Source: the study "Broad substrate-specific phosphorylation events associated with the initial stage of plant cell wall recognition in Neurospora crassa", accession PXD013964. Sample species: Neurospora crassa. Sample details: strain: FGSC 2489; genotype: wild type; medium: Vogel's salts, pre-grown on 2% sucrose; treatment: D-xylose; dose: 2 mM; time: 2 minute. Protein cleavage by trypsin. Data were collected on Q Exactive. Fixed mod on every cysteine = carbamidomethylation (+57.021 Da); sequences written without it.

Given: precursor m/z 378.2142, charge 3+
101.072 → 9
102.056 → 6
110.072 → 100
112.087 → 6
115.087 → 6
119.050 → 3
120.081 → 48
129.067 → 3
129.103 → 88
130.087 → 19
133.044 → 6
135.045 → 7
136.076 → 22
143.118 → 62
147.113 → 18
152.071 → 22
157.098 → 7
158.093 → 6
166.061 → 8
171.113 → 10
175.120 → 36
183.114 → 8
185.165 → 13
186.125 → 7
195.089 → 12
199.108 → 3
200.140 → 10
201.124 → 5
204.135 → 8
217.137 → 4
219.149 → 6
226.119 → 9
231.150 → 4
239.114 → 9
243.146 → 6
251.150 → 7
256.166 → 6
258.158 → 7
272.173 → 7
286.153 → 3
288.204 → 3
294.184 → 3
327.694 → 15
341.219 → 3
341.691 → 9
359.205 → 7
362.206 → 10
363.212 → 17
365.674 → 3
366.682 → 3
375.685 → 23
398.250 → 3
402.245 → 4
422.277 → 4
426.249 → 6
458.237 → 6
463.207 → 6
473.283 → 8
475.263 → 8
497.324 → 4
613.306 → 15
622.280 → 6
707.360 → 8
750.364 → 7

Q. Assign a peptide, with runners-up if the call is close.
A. {"GIVIHGGHGTGK": "high"}

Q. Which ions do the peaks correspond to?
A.
110.072 → Imm-H
129.103 → y1-H2O
130.087 → y1-NH3
143.118 → a2
147.113 → y1
171.113 → b2
186.125 → y2-H2O
204.135 → y2
359.205 → y11³⁺
362.206 → y4
366.682 → y8-H2O²⁺
375.685 → y8²⁺
613.306 → y7
750.364 → y8